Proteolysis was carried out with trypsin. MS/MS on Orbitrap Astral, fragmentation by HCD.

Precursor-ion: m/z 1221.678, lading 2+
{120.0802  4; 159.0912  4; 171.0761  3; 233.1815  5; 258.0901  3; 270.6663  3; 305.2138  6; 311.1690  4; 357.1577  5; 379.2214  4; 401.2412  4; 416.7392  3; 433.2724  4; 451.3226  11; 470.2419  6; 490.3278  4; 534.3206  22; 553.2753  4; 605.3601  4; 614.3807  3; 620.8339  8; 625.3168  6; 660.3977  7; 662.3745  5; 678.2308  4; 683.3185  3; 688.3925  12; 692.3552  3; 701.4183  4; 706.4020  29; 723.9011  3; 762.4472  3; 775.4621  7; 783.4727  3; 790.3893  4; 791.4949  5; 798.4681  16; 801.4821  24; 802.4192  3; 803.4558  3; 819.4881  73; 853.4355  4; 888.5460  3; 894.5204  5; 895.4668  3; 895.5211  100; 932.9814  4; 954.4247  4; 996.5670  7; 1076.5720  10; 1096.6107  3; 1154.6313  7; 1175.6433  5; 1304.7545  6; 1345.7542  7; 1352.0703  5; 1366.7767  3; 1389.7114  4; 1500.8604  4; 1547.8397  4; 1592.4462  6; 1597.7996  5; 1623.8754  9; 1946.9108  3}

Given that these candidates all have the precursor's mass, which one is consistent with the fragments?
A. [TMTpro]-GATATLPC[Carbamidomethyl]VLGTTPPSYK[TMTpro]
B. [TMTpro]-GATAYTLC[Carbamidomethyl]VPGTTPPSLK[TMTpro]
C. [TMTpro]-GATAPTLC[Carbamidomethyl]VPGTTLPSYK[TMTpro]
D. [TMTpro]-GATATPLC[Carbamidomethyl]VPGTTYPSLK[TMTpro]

Option A.

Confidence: 99%
Fragment ions:
internal PC[Carbamidomethyl] 258.0901
whole tag 305.2138
internal PC[Carbamidomethyl]V 357.1577
b2 433.2724
y1 451.3226
internal LPC[Carbamidomethyl]V 470.2419
b3 534.3206
b4 605.3601
y2 614.3807
b5-18 688.3925
y3 701.4183
b5 706.4020
a6 791.4949
y4 798.4681
b6-18 801.4821
b6 819.4881
y5 895.5211
y6 996.5670
b8 1076.5720
y8 1154.6313
b9 1175.6433
b11 1345.7542
y10 1366.7767
b13 1547.8397
y12 1623.8754